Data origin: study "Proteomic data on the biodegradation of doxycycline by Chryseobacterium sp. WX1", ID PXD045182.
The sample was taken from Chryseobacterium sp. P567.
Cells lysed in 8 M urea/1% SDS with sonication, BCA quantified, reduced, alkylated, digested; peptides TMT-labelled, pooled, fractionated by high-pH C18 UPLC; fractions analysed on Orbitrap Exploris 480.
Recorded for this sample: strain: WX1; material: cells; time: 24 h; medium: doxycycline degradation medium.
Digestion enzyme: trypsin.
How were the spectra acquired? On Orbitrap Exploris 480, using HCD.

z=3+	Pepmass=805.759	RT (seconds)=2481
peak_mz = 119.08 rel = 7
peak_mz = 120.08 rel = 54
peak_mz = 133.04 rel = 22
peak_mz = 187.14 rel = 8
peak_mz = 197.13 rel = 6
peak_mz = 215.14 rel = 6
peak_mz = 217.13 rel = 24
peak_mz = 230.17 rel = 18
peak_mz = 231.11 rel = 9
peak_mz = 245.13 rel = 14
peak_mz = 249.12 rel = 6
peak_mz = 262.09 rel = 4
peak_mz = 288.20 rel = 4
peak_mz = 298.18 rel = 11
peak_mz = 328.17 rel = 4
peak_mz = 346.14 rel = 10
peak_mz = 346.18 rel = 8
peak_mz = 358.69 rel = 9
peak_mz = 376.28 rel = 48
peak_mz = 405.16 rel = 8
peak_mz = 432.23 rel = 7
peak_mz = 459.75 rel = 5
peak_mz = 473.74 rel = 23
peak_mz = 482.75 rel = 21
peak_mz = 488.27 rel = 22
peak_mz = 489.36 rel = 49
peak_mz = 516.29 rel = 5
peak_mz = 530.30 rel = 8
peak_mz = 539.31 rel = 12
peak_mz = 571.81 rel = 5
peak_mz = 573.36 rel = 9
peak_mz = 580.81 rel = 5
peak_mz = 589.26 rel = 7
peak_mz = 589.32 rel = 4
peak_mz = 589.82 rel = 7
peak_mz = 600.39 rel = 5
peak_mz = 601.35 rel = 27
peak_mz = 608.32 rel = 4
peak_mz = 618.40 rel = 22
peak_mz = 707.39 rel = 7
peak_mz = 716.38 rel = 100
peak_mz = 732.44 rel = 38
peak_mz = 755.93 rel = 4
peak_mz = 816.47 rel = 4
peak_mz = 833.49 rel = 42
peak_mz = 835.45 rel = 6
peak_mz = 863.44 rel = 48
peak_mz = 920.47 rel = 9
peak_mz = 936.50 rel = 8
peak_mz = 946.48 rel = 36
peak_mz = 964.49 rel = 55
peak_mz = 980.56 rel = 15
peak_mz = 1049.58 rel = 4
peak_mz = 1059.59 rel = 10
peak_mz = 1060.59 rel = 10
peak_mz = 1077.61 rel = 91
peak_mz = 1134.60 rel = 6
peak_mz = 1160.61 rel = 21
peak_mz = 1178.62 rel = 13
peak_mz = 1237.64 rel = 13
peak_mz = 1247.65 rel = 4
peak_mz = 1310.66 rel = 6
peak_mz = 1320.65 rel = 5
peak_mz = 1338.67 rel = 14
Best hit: (tmt)-GSNIDFTLTC(cam)PFTNELK(tmt)
Confidence: 99%
Modified residues: a TMT 6/10/11-plex tag on the N-terminus, carbamidomethylation on C10 and a TMT 6/10/11-plex tag on K17; Molecular formula: C102[13C]8H173N23[15N]2O33S; Calculated mass: 2414.2557 Da; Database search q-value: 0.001; Observed mass: 2414.255 Da
Assigned peaks:
- 120.08: Imm-F
- 133.04: Imm-C(cam)
- 187.14: internal TL-CO
- 197.13: internal TL-H2O
- 215.14: internal TL
- 217.13: internal PF-CO
- 230.17: whole tag
- 231.11: internal FT-H2O
- 245.13: internal PF
- 249.12: internal FT
- 262.09: internal TC(cam)
- 328.17: internal PFT-H2O
- 346.18: internal PFT
- 376.28: y1
- 405.16: internal C(cam)PF
- 488.27: b3
- 489.36: y2
- 530.30: y7-H2O++
- 539.31: y7++
- 573.36: a4
- 589.26: internal PFTNE
- 600.39: y3-H2O
- 601.35: b4
- 618.40: y3
- 716.38: b5
- 732.44: y4
- 816.47: y5-NH3
- 833.49: y5
- 835.45: a6
- 863.44: b6
- 936.50: a7
- 946.48: b7-H2O
- 964.49: b7
- 980.56: y6
- 1060.59: y7-NH3
- 1077.61: y7
- 1160.61: b9-H2O
- 1178.62: b9
- 1237.64: y8
- 1320.65: b10-H2O